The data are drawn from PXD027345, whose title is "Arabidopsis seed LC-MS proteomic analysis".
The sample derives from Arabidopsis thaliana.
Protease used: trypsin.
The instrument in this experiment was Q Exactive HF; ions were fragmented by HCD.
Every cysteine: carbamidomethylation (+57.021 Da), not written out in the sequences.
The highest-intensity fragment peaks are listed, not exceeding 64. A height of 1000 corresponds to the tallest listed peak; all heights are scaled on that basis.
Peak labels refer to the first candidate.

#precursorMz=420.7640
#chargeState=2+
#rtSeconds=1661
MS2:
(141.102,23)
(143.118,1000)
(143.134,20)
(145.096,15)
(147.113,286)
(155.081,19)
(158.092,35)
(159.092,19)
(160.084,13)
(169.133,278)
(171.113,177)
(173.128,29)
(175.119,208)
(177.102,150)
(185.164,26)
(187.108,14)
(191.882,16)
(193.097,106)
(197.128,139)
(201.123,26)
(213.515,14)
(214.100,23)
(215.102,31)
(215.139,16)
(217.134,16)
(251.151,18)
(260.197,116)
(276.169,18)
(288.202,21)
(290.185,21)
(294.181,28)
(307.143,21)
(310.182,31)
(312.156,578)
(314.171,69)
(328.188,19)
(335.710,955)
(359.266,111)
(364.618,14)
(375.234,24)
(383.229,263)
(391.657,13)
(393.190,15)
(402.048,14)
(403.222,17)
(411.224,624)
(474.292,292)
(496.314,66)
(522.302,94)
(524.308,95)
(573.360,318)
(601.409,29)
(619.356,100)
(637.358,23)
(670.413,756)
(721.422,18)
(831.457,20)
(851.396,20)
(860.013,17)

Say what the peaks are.
147.113 (y1+), 260.197 (y2+), 359.266 (y3+), 474.292 (y4+), 573.360 (y5+), 670.413 (y6+), 335.710 (y6++), 171.113 (b2+), 143.118 (a2+), 169.133 (internal-VP-CO), 187.108 (internal-VD-CO), 197.128 (internal-VP), 215.102 (internal-VD), 312.156 (internal-PVD), 314.171 (internal-VDV), 328.188 (internal-DVI), 411.224 (internal-VPVD), 524.308 (internal-PVDVI)

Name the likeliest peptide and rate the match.
#1 AVPVDVIK (prob. 99%)

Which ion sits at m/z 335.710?
The peak at m/z 335.710 is the ion y6++, which here means the last 6 residues (PVDVIK), charge 2+.